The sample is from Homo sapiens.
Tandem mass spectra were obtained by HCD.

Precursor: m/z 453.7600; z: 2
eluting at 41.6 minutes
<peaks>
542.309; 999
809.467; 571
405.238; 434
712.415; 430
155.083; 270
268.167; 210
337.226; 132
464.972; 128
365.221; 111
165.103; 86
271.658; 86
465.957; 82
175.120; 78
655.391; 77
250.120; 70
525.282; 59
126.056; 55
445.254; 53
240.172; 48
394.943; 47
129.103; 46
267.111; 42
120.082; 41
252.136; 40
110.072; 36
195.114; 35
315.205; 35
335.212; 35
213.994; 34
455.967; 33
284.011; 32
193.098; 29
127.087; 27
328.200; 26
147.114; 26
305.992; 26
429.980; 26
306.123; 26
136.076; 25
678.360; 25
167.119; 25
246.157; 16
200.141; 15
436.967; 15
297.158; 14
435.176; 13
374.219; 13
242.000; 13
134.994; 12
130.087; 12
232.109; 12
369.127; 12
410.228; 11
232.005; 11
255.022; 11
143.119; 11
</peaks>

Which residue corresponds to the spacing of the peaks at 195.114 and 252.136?
A difference of 57.022 is observed; it matches glycine (G), residue mass 57.021.

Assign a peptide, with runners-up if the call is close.
PPGLPAQAR 90%

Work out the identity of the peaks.
127.087 int. PG-CO
155.083 int. PG
167.119 a2
175.120 y1
195.114 b2
246.157 y2
252.136 b3
268.167 int. PGL
271.658 y5²⁺
297.158 int. PAQ
328.200 y6²⁺
337.226 a4
365.221 b4
374.219 y3
405.238 y8²⁺
445.254 y4
525.282 y5-NH3
542.309 y5
655.391 y6
712.415 y7
809.467 y8